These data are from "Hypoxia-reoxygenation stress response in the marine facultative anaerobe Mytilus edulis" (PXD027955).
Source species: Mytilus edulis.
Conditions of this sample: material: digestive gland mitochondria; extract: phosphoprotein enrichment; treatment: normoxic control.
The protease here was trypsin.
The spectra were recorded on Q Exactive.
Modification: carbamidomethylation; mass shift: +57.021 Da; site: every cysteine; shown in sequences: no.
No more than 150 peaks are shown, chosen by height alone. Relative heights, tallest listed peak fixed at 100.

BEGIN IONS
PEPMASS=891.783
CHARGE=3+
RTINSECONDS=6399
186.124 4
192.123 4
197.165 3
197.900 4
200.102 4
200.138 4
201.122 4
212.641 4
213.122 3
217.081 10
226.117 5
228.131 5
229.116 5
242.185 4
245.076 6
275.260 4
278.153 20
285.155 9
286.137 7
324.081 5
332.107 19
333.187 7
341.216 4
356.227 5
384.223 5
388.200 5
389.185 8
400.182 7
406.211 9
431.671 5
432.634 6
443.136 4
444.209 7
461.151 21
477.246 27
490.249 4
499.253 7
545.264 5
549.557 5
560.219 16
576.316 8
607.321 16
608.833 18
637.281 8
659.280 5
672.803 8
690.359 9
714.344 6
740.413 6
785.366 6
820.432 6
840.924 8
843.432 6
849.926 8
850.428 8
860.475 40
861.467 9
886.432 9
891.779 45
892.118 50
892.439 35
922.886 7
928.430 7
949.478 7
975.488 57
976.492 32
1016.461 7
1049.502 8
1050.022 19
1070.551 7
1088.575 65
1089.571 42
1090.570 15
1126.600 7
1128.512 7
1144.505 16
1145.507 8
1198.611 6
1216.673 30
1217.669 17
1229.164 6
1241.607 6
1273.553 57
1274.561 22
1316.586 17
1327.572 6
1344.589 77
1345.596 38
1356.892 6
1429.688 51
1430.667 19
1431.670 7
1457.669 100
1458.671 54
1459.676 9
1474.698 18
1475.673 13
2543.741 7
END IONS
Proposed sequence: TDDEVVAREEEAIKLDGLNVAQMK
Estimated confidence: near certain
Molecular formula: C112H189N31O42S | Protein's organism: Mytilus edulis | Neutral mass: 2672.327 Da
Peak labels:
278.153  y2
406.211  y3
477.246  y4
576.316  y5
690.359  y6
860.475  y8
975.488  y9
1088.575  y10
1216.673  y11
608.833  y11++
217.081  b2
332.107  b3
461.151  b4
560.219  b5
659.280  b6
886.432  b8
1144.505  b10
1273.553  b11
637.281  b11++
1344.589  b12
672.803  b12++
1457.669  b13
849.926  b15++
1049.502  b19++
1198.611  b22++
388.200  y3-H2O
389.185  y3-NH3
843.432  y8-NH3
1070.551  y10-H2O
443.136  b4-H2O
1327.572  b12-NH3
840.924  b15-H2O++
1316.586  a12
891.779  p+++
200.102  internal AQ
201.122  internal EV-CO
229.116  internal EV
242.185  internal IK
245.076  internal DE
285.155  internal GLN
286.137  internal LDG
384.223  internal GLNV
400.182  internal DGLN
850.428  b15++ iso1
892.118  p+++ iso1
976.492  y9 iso1
1089.571  y10 iso1
1090.570  y10 iso2
1145.507  b10 iso1
1217.669  y11 iso1
1274.561  b11 iso1
1345.596  b12 iso1
1458.671  b13 iso1
1459.676  b13 iso2